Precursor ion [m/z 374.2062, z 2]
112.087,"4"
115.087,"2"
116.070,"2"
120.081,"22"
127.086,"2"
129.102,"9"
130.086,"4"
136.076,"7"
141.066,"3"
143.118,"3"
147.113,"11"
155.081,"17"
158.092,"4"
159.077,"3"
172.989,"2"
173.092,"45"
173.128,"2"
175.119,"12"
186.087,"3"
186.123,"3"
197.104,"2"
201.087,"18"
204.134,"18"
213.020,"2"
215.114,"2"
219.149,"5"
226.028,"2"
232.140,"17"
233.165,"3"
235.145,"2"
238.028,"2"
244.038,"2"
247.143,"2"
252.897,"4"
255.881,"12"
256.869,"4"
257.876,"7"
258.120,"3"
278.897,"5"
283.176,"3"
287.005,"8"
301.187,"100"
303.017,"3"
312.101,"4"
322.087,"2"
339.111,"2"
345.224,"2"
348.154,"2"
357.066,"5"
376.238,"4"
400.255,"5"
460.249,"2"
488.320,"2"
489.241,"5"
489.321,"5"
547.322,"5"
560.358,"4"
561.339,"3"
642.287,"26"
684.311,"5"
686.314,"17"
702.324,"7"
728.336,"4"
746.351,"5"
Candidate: AEFVPGK (98%)
Bond coverage: 5 of 6
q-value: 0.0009
Protein match: Photosystem II extrinsic protein O (psbO, P11472)
Protein's organism: Synechococcus elongatus
Neutral mass: 746.398 Da
Order taken from the database: A1-E2
Assigned peaks:
120.081 F immonium
127.086 int(PG-CO)
129.102 y(1)-H2O
130.086 y(1)-NH3
147.113 y(1)
155.081 int(PG)
173.092 a(2)
186.123 y(2)-H2O
201.087 b(2)
204.134 y(2)
219.149 int(FV-CO)
247.143 int(FV)
283.176 y(3)-H2O
301.187 y(3)
348.154 b(3)
400.255 y(4)
547.322 y(5)

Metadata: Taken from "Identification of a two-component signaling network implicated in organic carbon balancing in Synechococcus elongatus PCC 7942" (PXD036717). The specimen is from Synechococcus elongatus PCC 7942 = FACHB-805. Sample conditions: strain: PCC 7942; material: cells; genotype: sucrose export strain (CscB-SPS); extract: streptavidin-enriched biotinylated proteins; comparison: ManS-APEX2 bait versus parent strain without fusion. The sample was digested using trypsin. The mass spectrometer was Q Exactive. Fragment m/z values are singly charged equivalents where a charge could be assigned, and as recorded otherwise.